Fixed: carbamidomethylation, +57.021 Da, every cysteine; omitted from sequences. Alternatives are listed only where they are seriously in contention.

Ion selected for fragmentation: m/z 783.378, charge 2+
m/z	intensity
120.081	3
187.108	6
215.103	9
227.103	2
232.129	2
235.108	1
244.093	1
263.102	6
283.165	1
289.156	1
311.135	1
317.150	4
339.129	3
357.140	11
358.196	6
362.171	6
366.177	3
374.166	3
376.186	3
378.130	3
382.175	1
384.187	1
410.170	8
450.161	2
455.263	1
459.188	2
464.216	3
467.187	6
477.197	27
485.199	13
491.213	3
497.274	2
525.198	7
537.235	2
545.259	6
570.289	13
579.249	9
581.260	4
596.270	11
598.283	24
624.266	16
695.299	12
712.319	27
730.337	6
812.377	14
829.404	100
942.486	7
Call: DVFDFIPGSDQLNV
Reliability: 90%
Intensity explained: 71%
Backbone bonds with an ion: 6 of 13
Source protein: Collagen alpha-1(VI) chain (COL6A1, P12109)
Organism: Homo sapiens
Specificity: one end was not made by the enzyme
Order taken from the database: D1-V2, P7-L12, N13-V14
Marked peaks: 120.081 imm(F); 187.108 a2; 215.103 b2; 232.129 y2; 235.108 internal FD-CO; 244.093 internal DQ; 263.102 internal FD; 357.140 internal PGSD; 362.171 b3; 376.186 internal DFI; 410.170 internal FDF; 455.263 y4-H2O; 459.188 b4-H2O; 477.197 b4; 485.199 internal PGSDQ; 570.289 y5-H2O; 596.270 a5; 598.283 internal PGSDQL; 624.266 b5; 812.377 y8-NH3; 829.404 y8; 942.486 y9

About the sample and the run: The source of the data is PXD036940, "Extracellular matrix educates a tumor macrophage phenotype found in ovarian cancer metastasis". The sample was sourced from Homo sapiens. Sample conditions: clinical group: ovarian cancer metastasis; extract: ECM enrichment, urea solubilization, trypsin digest. The enzyme used for digestion was trypsin. The instrument used was Q Exactive.